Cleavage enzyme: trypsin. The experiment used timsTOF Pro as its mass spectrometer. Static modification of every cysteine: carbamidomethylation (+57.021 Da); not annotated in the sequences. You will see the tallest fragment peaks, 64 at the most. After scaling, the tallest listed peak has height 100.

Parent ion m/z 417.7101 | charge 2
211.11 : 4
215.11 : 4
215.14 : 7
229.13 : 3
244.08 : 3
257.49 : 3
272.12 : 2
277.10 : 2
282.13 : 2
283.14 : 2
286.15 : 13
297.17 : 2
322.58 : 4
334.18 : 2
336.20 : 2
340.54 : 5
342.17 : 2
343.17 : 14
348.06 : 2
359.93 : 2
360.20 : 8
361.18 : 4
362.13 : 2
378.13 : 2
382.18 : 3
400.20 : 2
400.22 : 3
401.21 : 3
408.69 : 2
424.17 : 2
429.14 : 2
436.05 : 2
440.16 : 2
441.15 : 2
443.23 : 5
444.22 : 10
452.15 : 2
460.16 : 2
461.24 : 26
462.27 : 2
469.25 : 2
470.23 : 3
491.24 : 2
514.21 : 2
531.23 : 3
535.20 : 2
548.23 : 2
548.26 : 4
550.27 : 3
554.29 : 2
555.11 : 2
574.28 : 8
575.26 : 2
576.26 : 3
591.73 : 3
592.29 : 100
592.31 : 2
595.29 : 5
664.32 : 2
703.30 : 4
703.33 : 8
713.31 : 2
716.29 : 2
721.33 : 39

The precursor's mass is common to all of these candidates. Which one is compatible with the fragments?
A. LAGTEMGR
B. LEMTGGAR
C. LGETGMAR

Result: B, LEMTGGAR. The matched b and y ions number 1 for A, 4 for B and 2 for C.

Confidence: almost certain
Peak assignments: a(2) at 215.14, y(2)-NH3 at 229.13, y(3)-NH3 at 286.15, y(4)-NH3 at 343.17, y(4) at 360.20, y(5)-H2O at 443.23, y(5)-NH3 at 444.22, y(5) at 461.24, y(6)-H2O at 574.28, y(6)-NH3 at 575.26, y(6) at 592.29, y(7)-H2O at 703.33, y(7) at 721.33